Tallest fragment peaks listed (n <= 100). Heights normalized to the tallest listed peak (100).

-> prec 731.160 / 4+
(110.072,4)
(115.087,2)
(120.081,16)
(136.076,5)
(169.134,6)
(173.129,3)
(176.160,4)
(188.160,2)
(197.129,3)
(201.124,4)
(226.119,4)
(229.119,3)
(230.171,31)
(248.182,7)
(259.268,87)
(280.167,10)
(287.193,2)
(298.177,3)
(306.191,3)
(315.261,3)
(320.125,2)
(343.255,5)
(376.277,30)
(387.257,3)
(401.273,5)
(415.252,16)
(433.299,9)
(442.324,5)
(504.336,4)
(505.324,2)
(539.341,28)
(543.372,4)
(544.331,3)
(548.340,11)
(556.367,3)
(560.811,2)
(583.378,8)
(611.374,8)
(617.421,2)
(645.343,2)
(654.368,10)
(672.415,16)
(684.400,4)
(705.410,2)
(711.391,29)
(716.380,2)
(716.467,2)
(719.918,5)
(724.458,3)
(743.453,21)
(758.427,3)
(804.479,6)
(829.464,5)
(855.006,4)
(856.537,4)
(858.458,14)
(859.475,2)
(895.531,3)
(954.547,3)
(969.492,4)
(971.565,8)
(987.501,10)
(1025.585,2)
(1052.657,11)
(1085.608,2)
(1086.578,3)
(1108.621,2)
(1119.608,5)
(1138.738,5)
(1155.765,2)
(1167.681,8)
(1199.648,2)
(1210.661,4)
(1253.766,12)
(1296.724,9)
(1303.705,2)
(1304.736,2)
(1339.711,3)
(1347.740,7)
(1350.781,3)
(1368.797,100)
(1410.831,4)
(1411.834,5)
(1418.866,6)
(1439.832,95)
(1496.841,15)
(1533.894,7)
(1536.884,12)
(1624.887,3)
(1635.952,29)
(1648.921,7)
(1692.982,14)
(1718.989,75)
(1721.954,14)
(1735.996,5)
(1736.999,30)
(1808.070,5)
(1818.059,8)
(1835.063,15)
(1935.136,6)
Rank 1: (tmt)-GQPVLGK(tmt)DDAPVTVVEFGDYK(tmt)
Estimated confidence: very high, 99%
Molecular formula: C125[13C]12H216N27[15N]3O39; Monoisotopic mass: 2920.6155 Da; Matched intensity: 61%; Backbone bonds with an ion: 18 of 20; Protein match: Disulfide bond formation protein D (bdbD, O32218); Organism: Bacillus subtilis; Measured neutral mass: 2920.611 Da; Order taken from the database: P3-V4, G6-K7
Peak labels: 376.277 [y1]; 539.341 [y2]; 654.368 [y3]; 711.391 [y4]; 858.458 [y5]; 987.501 [y6]; 1086.578 [y7]; 287.193 [b1]; 415.252 [b2]; 611.374 [b4]; 724.458 [b5]; 1138.738 [b7]; 1253.766 [b8]; 1368.797 [b9]; 1439.832 [b10]; 1536.884 [b11]; 1635.952 [b12]; 1736.999 [b13]; 1935.136 [b15]; 969.492 [y6-H2O]; 1350.781 [b9-H2O]; 1718.989 [b13-H2O]; 1818.059 [b14-H2O]; 387.257 [a2]; 583.378 [a4]; 1411.834 [a10]; 169.134 [internal PV-CO]; 173.129 [internal VT-CO]; 197.129 [internal PV]; 201.124 [internal VT]; 226.119 [internal QP]; 229.119 [internal VE]; 280.167 [internal PVT-H2O]; 298.177 [internal PVT]; 320.125 [internal FGD]; 645.343 [internal GK(tmt)DD]; 120.081 [imm(F)]; 136.076 [imm(Y)]; 230.171 [whole tag]

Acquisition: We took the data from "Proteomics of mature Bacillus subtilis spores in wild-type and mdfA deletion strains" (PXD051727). Species of origin: Bacillus subtilis PY79. Proteins were cut into peptides with trypsin. Run on Orbitrap Fusion.